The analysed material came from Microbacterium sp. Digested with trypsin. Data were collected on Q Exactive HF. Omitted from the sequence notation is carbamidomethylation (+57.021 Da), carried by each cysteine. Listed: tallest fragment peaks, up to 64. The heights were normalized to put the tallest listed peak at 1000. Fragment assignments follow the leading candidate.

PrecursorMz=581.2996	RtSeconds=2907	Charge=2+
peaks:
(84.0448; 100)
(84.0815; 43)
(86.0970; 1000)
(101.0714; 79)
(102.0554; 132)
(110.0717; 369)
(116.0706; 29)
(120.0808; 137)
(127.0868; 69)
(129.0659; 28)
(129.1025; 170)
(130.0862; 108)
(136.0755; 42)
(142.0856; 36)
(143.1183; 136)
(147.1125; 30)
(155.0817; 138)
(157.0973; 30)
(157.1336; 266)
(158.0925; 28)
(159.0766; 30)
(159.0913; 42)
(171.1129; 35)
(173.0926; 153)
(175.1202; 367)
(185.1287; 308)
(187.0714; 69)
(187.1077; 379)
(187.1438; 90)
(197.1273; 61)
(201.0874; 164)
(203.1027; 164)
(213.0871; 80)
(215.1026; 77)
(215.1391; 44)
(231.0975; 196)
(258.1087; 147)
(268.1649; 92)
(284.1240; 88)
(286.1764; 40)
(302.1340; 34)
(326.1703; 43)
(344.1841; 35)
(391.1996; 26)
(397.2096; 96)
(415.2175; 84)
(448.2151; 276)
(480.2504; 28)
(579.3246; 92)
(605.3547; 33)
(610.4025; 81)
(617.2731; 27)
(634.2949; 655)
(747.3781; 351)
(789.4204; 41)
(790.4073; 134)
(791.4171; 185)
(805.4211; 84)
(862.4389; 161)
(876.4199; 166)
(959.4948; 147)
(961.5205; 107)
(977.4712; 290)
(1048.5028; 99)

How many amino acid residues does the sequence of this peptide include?
Length: 10 residues.

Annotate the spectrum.
immonium E-H2O 84.04, immonium L/I 86.10, immonium E 102.06, internal AT-H2O 155.08, a2+ 157.13, y1-NH3+ 158.09, immonium W 159.09, internal AT 173.09, y1+ 175.12, b2+ 185.13, internal TE-CO 203.10, internal TE-H2O 213.09, internal TE 231.10, b3-H2O+ 268.16, internal ATE-H2O 284.12, b3+ 286.18, internal ATE 302.13, internal TEI-H2O 326.17, internal TEI 344.18, b4-H2O+ 397.21, b4+ 415.22, y4+ 448.22, y5-NH3+ 617.27, y5+ 634.29, y6+ 747.38, y7+ 876.42, y8+ 977.47, y9+ 1048.50

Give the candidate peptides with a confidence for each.
1. LATEIWGSER | very high, 99%

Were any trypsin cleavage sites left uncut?
Missed sites: 0.